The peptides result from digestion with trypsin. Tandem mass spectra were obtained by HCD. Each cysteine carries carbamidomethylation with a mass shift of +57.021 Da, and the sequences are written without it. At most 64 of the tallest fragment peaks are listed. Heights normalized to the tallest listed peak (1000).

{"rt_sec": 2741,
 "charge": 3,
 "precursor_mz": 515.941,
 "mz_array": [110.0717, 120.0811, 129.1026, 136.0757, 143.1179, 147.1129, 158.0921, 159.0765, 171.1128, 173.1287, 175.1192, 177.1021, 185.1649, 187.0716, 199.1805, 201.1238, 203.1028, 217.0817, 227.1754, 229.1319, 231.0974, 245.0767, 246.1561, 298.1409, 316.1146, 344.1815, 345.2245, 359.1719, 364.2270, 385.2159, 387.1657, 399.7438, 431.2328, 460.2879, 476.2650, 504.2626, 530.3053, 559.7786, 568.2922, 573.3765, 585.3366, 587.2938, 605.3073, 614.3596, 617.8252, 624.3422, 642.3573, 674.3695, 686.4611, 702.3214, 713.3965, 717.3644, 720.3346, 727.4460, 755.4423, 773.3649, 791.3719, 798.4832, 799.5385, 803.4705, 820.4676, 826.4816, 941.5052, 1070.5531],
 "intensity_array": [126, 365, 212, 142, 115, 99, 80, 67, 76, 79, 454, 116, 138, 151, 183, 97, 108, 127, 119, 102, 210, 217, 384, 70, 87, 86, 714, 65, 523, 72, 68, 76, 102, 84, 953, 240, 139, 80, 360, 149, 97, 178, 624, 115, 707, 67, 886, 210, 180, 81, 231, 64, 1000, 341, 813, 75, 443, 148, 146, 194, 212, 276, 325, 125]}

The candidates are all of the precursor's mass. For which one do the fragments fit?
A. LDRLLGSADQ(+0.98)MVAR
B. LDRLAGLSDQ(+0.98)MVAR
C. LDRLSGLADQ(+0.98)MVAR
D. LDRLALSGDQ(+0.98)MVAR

(C)
The matched b and y ions number 12 for A, 10 for B, 14 for C and 10 for D.

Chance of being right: 99%
Fragment ions: 143.12 is int GL-CO, 158.09 is y1-NH3, 159.08 is int AD-CO, 171.11 is int GL, 175.12 is y1, 187.07 is int AD, 201.12 is a2, 217.08 is int DQ(+0.98)-CO, 229.13 is y2-NH3, 245.08 is int DQ(+0.98), 246.16 is y2, 316.11 is int ADQ(+0.98), 345.22 is y3, 385.22 is b3, 476.27 is y4, 585.34 is b5, 605.31 is y5, 614.36 is a6, 624.34 is b6-H2O, 642.36 is b6, 702.32 is y6-H2O, 720.33 is y6, 727.45 is a7, 755.44 is b7, 773.36 is y7-H2O, 791.37 is y7, 798.48 is a8, 826.48 is b8, 941.51 is b9, 1070.55 is b10